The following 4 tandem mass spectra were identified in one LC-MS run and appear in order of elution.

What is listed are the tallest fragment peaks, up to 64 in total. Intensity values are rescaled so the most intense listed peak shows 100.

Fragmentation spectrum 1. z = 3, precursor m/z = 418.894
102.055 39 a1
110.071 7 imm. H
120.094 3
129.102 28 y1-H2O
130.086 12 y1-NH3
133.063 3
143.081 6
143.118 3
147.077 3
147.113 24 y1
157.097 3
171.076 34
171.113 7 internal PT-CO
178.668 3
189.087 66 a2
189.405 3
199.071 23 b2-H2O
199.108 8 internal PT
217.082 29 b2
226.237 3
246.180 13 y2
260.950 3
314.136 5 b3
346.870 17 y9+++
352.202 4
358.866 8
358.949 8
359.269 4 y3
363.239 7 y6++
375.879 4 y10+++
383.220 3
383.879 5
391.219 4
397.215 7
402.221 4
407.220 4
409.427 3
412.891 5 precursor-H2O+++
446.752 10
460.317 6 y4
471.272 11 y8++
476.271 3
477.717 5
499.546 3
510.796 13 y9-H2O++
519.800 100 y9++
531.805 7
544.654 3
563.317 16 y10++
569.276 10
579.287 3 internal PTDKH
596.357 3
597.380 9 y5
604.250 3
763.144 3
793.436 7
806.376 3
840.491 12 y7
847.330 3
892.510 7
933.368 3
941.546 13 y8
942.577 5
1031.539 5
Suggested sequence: (ac)-SSPTDKHTLVK
ID confidence: very high
Chemical formula: C54H91N15O19
Order not fixed by the main ion series: none

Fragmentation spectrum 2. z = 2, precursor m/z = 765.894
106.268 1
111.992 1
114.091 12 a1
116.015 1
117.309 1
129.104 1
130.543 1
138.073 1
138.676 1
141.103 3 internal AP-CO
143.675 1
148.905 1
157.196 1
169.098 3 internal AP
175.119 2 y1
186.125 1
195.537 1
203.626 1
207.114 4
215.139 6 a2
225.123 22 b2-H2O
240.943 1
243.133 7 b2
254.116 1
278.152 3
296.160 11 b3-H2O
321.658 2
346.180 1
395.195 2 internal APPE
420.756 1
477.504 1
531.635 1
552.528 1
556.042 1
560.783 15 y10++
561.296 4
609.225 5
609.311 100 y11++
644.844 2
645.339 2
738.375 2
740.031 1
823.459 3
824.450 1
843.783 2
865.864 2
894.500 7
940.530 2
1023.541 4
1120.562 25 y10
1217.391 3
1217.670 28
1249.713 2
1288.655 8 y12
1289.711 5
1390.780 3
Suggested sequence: (ac)-VTAPPEAEYSGLVR
ID confidence: high
Chemical formula: C68H107N17O23
Protein match: Integrin alpha-5 (ITGA5, P08648)
Order not fixed by the main ion series: V1-T2, P5-V13

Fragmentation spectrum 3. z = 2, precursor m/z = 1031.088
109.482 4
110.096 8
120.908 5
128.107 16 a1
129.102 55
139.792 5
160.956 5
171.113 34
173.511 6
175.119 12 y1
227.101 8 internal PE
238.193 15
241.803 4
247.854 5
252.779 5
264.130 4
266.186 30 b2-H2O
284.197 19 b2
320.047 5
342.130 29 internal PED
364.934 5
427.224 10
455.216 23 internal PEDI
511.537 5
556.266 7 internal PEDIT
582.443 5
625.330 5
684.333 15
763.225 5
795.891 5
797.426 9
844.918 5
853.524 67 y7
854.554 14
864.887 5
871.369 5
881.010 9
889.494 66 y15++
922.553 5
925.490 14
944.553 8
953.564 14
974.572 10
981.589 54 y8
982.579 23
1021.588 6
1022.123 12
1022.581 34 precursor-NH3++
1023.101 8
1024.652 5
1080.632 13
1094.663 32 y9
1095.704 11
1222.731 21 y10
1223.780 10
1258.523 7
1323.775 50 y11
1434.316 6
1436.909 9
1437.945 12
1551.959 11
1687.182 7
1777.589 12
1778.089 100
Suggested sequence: (ac)-LKPEDITQIQPQQLVLR
ID confidence: high
Chemical formula: C92H157N25O28
Protein match: Integrin beta-1 (ITGB1, P05556)
Order not fixed by the main ion series: L1-K2, P3-I6, P11-L16

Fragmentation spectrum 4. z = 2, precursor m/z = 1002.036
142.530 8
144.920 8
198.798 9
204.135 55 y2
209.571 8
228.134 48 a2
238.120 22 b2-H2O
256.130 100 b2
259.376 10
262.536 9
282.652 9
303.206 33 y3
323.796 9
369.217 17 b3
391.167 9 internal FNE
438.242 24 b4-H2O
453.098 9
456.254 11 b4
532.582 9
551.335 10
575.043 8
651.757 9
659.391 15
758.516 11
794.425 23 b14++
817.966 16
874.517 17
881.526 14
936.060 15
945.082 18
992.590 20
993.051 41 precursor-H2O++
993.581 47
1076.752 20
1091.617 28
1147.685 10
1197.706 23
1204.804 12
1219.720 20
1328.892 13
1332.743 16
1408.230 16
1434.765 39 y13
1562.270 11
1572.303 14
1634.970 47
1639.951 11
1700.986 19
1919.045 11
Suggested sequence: (ac)-NVLSLTNKGEVFNELVGK
ID confidence: high
Chemical formula: C89H147N23O29
Protein match: Integrin beta-1 (ITGB1, P05556)
Order not fixed by the main ion series: N1-V2, T6-E14, G17-K18

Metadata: The sample was sourced from Homo sapiens. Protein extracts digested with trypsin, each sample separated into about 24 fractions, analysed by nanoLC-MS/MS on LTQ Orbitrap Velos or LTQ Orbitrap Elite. The protease here was trypsin. MS/MS fragmentation: HCD.